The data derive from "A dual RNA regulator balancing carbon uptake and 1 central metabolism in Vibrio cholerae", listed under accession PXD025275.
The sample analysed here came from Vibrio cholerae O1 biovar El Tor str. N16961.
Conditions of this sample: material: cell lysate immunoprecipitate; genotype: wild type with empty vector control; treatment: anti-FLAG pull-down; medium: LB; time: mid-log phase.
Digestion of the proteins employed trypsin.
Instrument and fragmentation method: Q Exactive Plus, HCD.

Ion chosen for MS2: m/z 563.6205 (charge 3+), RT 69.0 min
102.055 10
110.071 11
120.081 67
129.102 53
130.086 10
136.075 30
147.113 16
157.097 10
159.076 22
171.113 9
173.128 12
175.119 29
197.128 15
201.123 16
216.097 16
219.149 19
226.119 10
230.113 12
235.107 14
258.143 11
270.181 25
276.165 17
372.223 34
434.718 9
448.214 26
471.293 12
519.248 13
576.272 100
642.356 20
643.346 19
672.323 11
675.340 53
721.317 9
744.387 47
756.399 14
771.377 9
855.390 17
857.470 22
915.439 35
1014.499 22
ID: TGAIKEGEEVVGNETR 0.99
Chemical formula: C69H117N21O28; Theoretical neutral mass: 1687.8377 Da; Mass error: +1.2 ppm; Matched intensity: 37%; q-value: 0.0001; Protein: Protein RecA (recA, P45383); Organism: Vibrio cholerae
Peak annotations:
imm(E) 102.06
b2 159.08
y1 175.12
b3 230.11
y2 276.17
b5 471.29
y4 519.25
y5 576.27
y6 675.34
y7-H2O 756.40
b9 915.44
b10 1014.50